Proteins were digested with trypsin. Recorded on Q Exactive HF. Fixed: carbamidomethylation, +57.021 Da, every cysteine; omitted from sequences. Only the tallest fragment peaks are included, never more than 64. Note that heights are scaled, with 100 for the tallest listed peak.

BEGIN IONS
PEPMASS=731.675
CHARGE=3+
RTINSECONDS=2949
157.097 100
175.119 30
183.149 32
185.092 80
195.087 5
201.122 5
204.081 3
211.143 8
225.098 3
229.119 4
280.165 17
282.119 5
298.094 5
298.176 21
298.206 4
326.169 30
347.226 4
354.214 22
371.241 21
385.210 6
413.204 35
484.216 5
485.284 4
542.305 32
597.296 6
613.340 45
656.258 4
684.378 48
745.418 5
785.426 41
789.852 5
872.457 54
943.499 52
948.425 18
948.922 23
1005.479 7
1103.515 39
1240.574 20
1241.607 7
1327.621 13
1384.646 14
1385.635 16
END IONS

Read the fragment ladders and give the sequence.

The precursor has m/z 731.675 and charge 3+, which gives a neutral mass of 2192.003 Da.

In the y series, reading runs from the C-terminus and begins at water plus a proton (19.018):
y1 175.119: +156.101 = R
y3 371.241: +196.122 = a gap that could be P + V
y4 485.284: +114.043 = N
y5 542.305: +57.021 = G
y6 613.340: +71.035 = A
y7 684.378: +71.038 = A
y8 785.426: +101.048 = T
y9 872.457: +87.031 = S
y10 943.499: +71.042 = A
y11 1103.515: +160.016 = C(+57.02)
y12 1240.574: +137.059 = H
y13 1327.621: +87.047 = S
y14 1384.646: +57.025 = G
MH+ exceeds the last y ion by 808.36, corresponding to an unresolved gap

The b series goes from the N-terminus, and its starting value is a proton (1.007):
b2 185.092: +184.085 = a gap that could be P + S
b3 298.176: +113.084 = L/I
b4 413.204: +115.028 = D

From b 413.204, y 1384.646 and the neutral mass: 396.17 = an unresolved gap

Reading, N- to C-terminus: (184.085 Da)LD(396.17 Da)GSHCASTAAGN(196.122 Da)R (unresolved stretches are given as masses). L stands for leucine or isoleucine, which have the same mass.

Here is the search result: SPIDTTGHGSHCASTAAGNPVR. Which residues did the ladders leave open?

184.085 = SP (calculated 184.085)
396.17 = TTGH (calculated 396.176)
196.122 = PV (calculated 196.121)
The peptide's calculated mass is 2192.003 Da.

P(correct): 99%
Annotation:
157.097 → a2
175.119 → y1
183.149 → internal-PI-CO
185.092 → b2
195.087 → internal-GH
201.122 → internal-ID-CO
211.143 → internal-PI
225.098 → internal-SH
229.119 → internal-ID
280.165 → b3-H2O
282.119 → internal-HGS
298.094 → internal-HC
298.176 → b3
326.169 → internal-PID
354.214 → y3-NH3
371.241 → y3
385.210 → a4
413.204 → b4
485.284 → y4
542.305 → y5
613.340 → y6
684.378 → y7
785.426 → y8
872.457 → y9
943.499 → y10
948.425 → y19 2+
948.922 → y19 2+ isotope
1103.515 → y11
1240.574 → y12
1327.621 → y13
1384.646 → y14